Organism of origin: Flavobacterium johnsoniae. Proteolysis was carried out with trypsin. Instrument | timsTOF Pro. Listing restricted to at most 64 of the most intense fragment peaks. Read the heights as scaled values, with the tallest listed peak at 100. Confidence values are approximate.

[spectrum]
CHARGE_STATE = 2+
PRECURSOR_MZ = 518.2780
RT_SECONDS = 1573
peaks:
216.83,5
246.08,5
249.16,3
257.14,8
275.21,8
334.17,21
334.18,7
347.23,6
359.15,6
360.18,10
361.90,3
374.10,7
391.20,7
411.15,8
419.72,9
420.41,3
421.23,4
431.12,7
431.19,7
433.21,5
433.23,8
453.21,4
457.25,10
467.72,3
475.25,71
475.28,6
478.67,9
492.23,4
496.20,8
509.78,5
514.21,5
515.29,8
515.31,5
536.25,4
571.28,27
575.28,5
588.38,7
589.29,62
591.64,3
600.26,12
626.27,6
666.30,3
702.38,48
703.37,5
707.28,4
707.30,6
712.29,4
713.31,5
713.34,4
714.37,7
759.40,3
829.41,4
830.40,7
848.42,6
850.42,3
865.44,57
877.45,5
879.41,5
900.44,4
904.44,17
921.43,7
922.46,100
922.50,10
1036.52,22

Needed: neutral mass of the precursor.
The calculation (m/z − 1.00728) × 2 returns 1034.541 Da.

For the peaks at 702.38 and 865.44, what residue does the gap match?
Observed difference: 163.06. Matching residue: tyrosine (Y). Residue mass: 163.06.

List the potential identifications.
IGYINPGSSK (99%)

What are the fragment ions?
334.18 -> b3, 360.18 -> y4-H2O, 391.20 -> internal YIN, 433.23 -> y8²⁺, 453.21 -> y9-NH3²⁺, 457.25 -> y5-H2O, 475.25 -> y5, 571.28 -> y6-H2O, 589.29 -> y6, 702.38 -> y7, 848.42 -> y8-NH3, 865.44 -> y8, 904.44 -> y9-H2O, 922.46 -> y9

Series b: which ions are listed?
b3.